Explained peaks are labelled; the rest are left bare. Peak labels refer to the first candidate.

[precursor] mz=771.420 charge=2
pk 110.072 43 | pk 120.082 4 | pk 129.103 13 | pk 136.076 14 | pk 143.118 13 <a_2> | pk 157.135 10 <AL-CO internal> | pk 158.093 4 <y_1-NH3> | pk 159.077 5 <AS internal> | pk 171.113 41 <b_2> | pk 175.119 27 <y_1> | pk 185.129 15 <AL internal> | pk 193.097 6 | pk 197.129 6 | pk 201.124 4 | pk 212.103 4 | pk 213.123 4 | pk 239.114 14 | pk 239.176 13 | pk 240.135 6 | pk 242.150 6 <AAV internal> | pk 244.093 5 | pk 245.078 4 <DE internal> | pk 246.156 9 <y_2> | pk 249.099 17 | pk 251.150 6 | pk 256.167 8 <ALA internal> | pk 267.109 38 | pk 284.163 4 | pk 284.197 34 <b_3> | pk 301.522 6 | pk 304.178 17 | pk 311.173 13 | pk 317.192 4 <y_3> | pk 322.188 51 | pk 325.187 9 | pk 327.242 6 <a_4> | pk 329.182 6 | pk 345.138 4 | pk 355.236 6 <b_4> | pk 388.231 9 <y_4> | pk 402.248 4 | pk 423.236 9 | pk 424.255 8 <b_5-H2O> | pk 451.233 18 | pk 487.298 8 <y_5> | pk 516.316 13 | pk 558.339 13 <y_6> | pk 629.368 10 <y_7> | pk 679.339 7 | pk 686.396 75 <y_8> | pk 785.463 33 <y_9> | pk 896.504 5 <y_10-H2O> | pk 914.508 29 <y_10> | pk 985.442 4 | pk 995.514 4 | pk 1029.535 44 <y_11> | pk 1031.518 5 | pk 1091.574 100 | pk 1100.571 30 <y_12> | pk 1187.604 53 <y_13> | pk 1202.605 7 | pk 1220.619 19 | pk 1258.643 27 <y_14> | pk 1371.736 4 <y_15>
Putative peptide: VALASADEVGAAVAAAR
Confidence: 0.99
Other candidates: none close
PTMs: none; Chemical formula: C65H112N20O23; Calculated monoisotopic mass: 1540.8209 Da; Share of listed intensity explained: 52%; Backbone bonds with an ion: 15 of 16; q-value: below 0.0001; Observed mass: 1540.825 Da; Residues whose order the peaks leave open: V1-A2

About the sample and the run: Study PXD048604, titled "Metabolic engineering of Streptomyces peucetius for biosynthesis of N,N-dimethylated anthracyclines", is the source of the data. Sample from Streptomyces peucetius subsp. caesius. Proteolysis: trypsin. Fragmentation was carried out by HCD, with Q Exactive HF as the instrument.